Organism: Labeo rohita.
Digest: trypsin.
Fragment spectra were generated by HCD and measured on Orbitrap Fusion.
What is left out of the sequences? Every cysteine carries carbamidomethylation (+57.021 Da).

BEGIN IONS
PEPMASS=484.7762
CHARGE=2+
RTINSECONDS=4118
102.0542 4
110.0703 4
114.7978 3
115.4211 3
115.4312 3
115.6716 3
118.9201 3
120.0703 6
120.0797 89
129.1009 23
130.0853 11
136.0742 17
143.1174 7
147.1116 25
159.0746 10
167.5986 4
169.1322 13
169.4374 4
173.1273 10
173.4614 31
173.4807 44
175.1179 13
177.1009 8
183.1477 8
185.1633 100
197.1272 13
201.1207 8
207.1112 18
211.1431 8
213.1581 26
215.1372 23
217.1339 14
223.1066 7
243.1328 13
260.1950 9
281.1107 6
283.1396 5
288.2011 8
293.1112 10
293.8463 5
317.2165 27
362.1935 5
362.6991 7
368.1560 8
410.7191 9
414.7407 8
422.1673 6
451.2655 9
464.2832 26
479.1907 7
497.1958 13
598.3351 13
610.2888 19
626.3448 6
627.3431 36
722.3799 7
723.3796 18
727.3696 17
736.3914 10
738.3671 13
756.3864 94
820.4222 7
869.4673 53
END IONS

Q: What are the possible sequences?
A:
1. VLEYFGLK, 99%

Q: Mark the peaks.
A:
- 102.0542: immonium E
- 120.0797: immonium F
- 129.1009: y1-H2O
- 130.0853: y1-NH3
- 136.0742: immonium Y
- 147.1116: y1
- 185.1633: a2
- 213.1581: b2
- 215.1372: int(LE-CO)
- 243.1328: int(LE)
- 260.1950: y2
- 293.1112: int(EY)
- 317.2165: y3
- 368.1560: int(YFG)
- 464.2832: y4
- 497.1958: int(EYFG)
- 627.3431: y5
- 756.3864: y6
- 869.4673: y7